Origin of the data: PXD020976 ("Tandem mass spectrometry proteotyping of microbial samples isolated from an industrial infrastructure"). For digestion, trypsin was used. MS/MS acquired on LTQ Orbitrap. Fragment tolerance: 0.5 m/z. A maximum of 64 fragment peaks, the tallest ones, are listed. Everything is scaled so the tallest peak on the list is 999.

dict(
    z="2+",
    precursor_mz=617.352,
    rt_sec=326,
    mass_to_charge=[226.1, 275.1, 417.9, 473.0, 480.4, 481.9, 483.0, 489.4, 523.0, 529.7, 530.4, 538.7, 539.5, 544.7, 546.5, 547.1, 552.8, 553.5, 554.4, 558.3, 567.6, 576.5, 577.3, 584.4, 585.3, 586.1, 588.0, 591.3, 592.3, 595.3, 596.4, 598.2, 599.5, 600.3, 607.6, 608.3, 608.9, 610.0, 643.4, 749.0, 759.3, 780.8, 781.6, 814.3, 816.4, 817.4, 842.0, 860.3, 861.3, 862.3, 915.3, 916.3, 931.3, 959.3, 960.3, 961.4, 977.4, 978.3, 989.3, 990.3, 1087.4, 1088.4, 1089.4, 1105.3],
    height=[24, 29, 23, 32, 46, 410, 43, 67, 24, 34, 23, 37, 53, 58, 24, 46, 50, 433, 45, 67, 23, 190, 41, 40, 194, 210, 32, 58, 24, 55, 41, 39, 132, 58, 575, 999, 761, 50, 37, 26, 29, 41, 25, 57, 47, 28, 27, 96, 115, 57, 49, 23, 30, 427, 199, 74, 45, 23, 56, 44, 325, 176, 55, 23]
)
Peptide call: AAEYRPATVKK (prob. 98%)
Molecular formula: C55H92N16O16
Theoretical neutral mass: 1232.6877 Da
Share of listed intensity explained: 39%
Precursor neutral mass: 1232.689 Da
Residues the ladder does not order: A1-E3, Y4-R5, P6-A7
Matched peaks: 275.1 (y2), 643.4 (y6), 481.9 (y8 2+), 591.3 (b5), 759.3 (b7), 860.3 (b8), 959.3 (b9), 1087.4 (b10), 608.3 (parent-H2O 2+), 592.3 (b5 isotope), 960.3 (b9 isotope), 1088.4 (b10 isotope)